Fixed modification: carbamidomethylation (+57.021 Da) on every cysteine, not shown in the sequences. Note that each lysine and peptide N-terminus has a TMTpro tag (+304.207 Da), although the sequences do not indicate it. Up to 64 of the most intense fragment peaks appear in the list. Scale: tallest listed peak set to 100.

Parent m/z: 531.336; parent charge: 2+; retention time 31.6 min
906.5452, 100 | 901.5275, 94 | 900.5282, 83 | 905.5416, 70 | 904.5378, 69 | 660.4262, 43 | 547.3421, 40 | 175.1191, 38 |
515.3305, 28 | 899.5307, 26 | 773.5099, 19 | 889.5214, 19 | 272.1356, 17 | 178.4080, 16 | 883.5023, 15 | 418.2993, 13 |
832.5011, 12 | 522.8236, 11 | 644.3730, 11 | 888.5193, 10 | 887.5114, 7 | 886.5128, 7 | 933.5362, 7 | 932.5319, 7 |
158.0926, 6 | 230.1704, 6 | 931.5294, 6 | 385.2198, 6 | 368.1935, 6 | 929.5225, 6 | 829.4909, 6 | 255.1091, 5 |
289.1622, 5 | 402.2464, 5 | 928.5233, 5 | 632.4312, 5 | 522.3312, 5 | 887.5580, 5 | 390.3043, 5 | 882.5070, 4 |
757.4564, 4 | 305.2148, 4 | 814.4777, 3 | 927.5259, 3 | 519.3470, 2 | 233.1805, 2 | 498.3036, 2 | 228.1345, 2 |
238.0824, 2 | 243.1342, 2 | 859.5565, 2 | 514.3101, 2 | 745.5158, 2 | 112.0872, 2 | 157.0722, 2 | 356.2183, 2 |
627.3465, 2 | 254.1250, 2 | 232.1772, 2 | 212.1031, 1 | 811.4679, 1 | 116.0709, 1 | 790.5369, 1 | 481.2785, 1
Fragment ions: 660.4262 b3+, 547.3421 b2+, 175.1191 y1+, 515.3305 y5+, 773.5099 b4+, 272.1356 y3-NH3+, 418.2993 b1+, 522.8236 parent-NH3++, 644.3730 y6+, 158.0926 y1-NH3+, 385.2198 y4-NH3+, 289.1622 y3+, 402.2464 y4+, 632.4312 a3+, 522.3312 parent-H2O++, 887.5580 b6+, 390.3043 a1+, 305.2148 whole tag, 519.3470 a2+, 498.3036 y5-NH3+, 228.1345 int LGG, 859.5565 a6+, 745.5158 a4+, 112.0872 immonium R-NH3, 356.2183 int ELL, 627.3465 y6-NH3+
First choice: LELLGGR (prob. 65%) or LELGLGR (prob. 10%)
The peaks leave doubt about the order of one residue pair.

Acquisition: Sample origin: Homo sapiens. Sample details: strain: HCT116; material: cell lysate; extract: soluble fraction after 48-58 °C heat gradient; multiplexed treatments: water control, O-acetyl-ADP-ribose, ADP-ribose, nicotinamide, NAD, AMP (1 mM each). Digest: trypsin. For these measurements the instrument was Orbitrap Fusion Lumos and fragmentation was done by HCD.